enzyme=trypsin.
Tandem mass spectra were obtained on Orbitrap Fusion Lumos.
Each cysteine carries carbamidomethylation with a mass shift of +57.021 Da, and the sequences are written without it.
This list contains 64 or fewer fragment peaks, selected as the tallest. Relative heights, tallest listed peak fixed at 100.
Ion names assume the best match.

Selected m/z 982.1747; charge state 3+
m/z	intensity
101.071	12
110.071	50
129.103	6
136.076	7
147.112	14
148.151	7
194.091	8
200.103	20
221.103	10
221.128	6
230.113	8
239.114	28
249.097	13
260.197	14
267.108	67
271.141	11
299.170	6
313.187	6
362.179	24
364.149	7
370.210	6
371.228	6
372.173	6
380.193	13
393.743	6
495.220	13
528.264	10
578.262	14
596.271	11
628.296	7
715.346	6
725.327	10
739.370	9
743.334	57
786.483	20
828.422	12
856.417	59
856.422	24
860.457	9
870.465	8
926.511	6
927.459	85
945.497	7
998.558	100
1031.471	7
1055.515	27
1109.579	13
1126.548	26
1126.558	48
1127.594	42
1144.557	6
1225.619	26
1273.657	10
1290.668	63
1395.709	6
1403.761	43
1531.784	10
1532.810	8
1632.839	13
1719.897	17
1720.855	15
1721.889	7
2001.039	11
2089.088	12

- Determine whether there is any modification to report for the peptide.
  No modifications to list.

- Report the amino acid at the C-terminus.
  Lysine, K.

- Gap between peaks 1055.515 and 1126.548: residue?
  The interval measures 71.033 and matches alanine (A), residue mass 71.037.

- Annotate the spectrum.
  147.112 is y1+ +K, 260.197 is y2+ +L, 786.483 is y6+, 393.743 is y6++, 998.558 is y8+ +PD, 1127.594 is y9+ +E, 1290.668 is y10+ +Y, 1403.761 is y11+ +L, 1531.784 is y12+ +Q, 1632.839 is y13+ +T, 1719.897 is y14+ +S, 860.457 is y14++, 945.497 is y16++ +AV, 2089.088 is y18+ +AQ, 267.108 is b2+ +HE, 380.193 is b3+ +L, 495.220 is b4+ +D, 596.271 is b5+ +T, 743.334 is b6+ +F, 372.173 is b6++, 856.422 is b7+ +L, 927.459 is b8+ +A, 1055.515 is b9+ +Q, 528.264 is b9++, 1126.548 is b10+ +A, 1225.619 is b11+ +V, 129.103 is y1-H2O+, 371.228 is y3-H2O+, 1109.579 is y9-H2O+, 1273.657 is y10-NH3+, 2001.039 is y17-NH3+, 249.097 is b2-H2O+, 362.179 is b3-H2O+, 578.262 is b5-H2O+, 725.327 is b6-H2O+, 1395.709 is b13-H2O+, 239.114 is a2+, 828.422 is a7+, 200.103 is int AQ, 230.113 is int TQ, 271.141 is int AQA, 299.170 is int QAV, 313.187 is int LAQ, 364.149 is int DTF, 370.210 is int AQAV, 739.370 is int PDRLQE, 101.071 is Q immonium, 110.071 is H immonium, 136.076 is Y immonium

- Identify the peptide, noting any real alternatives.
  HELDTFLAQAVSTQLYEPDRLQELK (0.99)

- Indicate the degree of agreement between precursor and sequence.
  By calculation the m/z is 982.1732, which means an error of +1.5 ppm.

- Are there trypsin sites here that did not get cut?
  1 altogether: after R20.

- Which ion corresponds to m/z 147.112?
  Ion y1+ is the peak at m/z 147.112: the last residue (K), charge 1+.

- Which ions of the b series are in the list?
  b2, b3, b4, b5, b6, b7, b8, b9, b10 and b11.